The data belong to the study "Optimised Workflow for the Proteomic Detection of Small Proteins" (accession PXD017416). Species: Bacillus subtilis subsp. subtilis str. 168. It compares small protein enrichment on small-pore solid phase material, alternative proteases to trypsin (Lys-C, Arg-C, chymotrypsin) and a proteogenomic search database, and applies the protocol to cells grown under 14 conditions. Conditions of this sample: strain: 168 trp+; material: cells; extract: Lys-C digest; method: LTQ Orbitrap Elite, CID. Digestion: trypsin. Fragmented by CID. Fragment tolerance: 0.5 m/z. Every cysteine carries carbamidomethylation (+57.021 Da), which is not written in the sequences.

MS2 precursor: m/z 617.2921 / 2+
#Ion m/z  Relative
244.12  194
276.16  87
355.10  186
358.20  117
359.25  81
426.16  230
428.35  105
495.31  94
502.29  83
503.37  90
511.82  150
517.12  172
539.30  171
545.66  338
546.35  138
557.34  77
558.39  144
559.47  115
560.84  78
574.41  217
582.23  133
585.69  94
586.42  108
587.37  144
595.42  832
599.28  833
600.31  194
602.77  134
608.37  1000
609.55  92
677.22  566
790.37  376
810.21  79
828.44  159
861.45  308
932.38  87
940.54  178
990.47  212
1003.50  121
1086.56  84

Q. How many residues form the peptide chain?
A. The peptide is 12 residues long.

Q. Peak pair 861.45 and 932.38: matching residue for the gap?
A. The spacing comes out at 70.93. That corresponds to alanine (A), residue mass 71.04.

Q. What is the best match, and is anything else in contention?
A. ETAAALCSADPK - 99%

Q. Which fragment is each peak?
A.
* 244.12 = y2
* 355.10 = b4-H2O
* 426.16 = b5-H2O
* 502.29 = y10²⁺
* 517.12 = y5
* 539.30 = b6-H2O
* 557.34 = b6
* 608.37 = parent-H2O²⁺
* 677.22 = y6
* 790.37 = y7
* 861.45 = y8
* 932.38 = y9
* 990.47 = b10
* 1003.50 = y10
* 1086.56 = y11-H2O

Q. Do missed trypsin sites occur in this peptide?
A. No missed sites.